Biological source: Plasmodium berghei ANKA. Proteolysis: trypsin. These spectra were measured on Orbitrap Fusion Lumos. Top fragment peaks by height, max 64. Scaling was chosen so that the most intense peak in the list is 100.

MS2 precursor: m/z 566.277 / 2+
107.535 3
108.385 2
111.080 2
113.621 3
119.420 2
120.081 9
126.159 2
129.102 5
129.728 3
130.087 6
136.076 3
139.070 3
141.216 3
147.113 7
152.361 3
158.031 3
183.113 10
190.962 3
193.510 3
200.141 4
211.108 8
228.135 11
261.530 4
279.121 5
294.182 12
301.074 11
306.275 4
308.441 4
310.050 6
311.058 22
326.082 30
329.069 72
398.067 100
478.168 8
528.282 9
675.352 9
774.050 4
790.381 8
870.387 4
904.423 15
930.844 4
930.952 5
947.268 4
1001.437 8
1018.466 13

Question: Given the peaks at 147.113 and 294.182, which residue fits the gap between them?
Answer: The spacing comes out at 147.069. That corresponds to phenylalanine (F), residue mass 147.068.

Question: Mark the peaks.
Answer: imm. F at 120.081, y1-H2O at 129.102, y1-NH3 at 130.087, y1 at 147.113, a2 at 200.141, b2-NH3 at 211.108, b2 at 228.135, y2 at 294.182, y4 at 528.282, y5 at 675.352, y6 at 790.381, y7 at 904.423, y8-NH3 at 1001.437, y8 at 1018.466

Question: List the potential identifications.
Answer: LNNDFSFFK - 0.99

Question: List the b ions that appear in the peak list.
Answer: b2.

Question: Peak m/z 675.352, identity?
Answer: m/z 675.352 = y5; the last 5 residues (FSFFK), charge 1+.

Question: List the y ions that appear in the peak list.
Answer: y1, y2, y4, y5, y6, y7 and y8.

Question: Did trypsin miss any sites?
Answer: The peptide contains none.